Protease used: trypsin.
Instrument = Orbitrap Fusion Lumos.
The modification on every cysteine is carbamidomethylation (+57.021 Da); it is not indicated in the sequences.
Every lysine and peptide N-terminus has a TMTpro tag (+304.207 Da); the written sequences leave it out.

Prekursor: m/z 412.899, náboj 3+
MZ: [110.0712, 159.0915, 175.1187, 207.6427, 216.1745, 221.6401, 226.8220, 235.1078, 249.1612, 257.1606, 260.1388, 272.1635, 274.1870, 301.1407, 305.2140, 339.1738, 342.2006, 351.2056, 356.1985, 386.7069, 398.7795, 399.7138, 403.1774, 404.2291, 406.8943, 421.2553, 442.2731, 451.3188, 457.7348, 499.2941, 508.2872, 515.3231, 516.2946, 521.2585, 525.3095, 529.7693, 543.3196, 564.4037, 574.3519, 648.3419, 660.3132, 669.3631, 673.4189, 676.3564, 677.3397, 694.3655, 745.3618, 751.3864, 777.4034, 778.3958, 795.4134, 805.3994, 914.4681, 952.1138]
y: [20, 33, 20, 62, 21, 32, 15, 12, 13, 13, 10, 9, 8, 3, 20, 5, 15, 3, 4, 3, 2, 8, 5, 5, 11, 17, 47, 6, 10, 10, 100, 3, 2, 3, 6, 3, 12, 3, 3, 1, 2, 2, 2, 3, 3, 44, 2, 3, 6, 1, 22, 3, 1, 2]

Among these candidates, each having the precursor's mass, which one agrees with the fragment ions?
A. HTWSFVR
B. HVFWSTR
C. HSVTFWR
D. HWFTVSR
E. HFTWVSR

Option A.

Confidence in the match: 99%
Peak identities: 110.0712 -> immonium H; 159.0915 -> immonium W; 175.1187 -> y1; 221.6401 -> b1²⁺; 235.1078 -> SF internal; 257.1606 -> y2-NH3; 272.1635 -> b2²⁺; 274.1870 -> y2; 305.2140 -> tag ion; 339.1738 -> y5-NH3²⁺; 356.1985 -> b3-H2O²⁺; 399.7138 -> b4-H2O²⁺; 404.2291 -> y3-NH3; 406.8943 -> parent-H2O³⁺; 421.2553 -> y3; 442.2731 -> b1; 508.2872 -> y4; 515.3231 -> a2; 525.3095 -> b2-H2O; 543.3196 -> b2; 676.3564 -> y5-H2O; 677.3397 -> y5-NH3; 694.3655 -> y5; 777.4034 -> y6-H2O; 795.4134 -> y6